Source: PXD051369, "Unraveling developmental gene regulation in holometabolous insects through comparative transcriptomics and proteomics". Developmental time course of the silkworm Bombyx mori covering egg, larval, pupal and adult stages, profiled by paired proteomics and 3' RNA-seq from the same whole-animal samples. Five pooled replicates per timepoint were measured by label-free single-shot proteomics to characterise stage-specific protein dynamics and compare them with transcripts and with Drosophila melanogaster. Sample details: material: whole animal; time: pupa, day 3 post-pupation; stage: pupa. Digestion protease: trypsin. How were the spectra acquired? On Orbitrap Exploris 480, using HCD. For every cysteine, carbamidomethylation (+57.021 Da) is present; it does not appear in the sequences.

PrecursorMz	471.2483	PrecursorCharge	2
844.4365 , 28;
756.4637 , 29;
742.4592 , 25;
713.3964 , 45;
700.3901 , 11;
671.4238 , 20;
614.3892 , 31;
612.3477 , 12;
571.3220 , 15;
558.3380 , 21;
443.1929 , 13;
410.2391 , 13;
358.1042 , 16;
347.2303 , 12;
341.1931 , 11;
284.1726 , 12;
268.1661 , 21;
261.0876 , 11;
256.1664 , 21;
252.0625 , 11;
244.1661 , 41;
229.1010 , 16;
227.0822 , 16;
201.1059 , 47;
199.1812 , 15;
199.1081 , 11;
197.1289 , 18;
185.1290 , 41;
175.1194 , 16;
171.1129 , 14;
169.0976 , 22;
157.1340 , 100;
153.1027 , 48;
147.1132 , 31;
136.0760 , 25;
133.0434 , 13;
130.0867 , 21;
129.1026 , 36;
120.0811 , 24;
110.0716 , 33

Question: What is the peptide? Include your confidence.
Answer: PMTASLGHK
Est. probability: 99%

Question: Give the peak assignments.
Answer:
* 110.0716 = imm H
* 129.1026 = y1-H2O
* 130.0867 = y1-NH3
* 147.1132 = y1
* 201.1059 = a2
* 229.1010 = b2
* 284.1726 = y2
* 341.1931 = y3
* 612.3477 = y6
* 713.3964 = y7
* 844.4365 = y8

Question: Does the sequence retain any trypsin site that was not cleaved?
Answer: None were missed.

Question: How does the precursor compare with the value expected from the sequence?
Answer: From the calculated m/z, 471.2473, an error of +2.1 ppm follows.